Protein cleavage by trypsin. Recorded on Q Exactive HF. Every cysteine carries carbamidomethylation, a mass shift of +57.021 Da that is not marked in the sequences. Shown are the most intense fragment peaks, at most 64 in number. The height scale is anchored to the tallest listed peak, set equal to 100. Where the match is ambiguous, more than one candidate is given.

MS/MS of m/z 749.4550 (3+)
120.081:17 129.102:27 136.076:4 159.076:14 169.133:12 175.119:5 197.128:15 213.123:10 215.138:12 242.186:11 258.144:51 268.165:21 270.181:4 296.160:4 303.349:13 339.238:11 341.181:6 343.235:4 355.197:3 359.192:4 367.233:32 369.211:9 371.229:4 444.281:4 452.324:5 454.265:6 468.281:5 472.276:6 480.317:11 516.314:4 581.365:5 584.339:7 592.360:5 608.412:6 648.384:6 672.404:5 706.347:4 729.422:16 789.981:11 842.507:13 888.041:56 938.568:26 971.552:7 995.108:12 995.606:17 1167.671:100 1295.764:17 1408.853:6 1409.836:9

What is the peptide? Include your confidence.
TGVLTPVAVLKPVEIGGVIVER (near certain, 99%)

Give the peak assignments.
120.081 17 n/a
129.102 27 n/a
136.076 4 n/a
159.076 14 b2
169.133 12 int. PV-CO
175.119 5 y1
197.128 15 int. PV
213.123 10 n/a
215.138 12 int. LT
242.186 11 int. LK
258.144 51 b3
268.165 21 int. PVA
270.181 4 int. GVL
296.160 4 n/a
303.349 13 n/a
339.238 11 int. LKP
341.181 6 n/a
343.235 4 a4
355.197 3 n/a
359.192 4 n/a
367.233 32 int. PVAV
369.211 9 int. TPVA
371.229 4 b4
444.281 4 a5
452.324 5 n/a
454.265 6 b5-H2O
468.281 5 n/a
472.276 6 b5
480.317 11 int. PVAVL
516.314 4 y4
581.365 5 n/a
584.339 7 y11++
592.360 5 n/a
608.412 6 int. PVAVLK
648.384 6 y12++
672.404 5 y6
706.347 4 n/a
729.422 16 y7
789.981 11 y15++
842.507 13 y8
888.041 56 y17++
938.568 26 y18++
971.552 7 y9
995.108 12 y19++
995.606 17 y19++ iso1
1167.671 100 y11
1295.764 17 y12
1408.853 6 y13
1409.836 9 n/a

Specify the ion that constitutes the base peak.
That peak, m/z 1167.671, is y11: the last 11 residues (PVEIGGVIVER), charge 1+.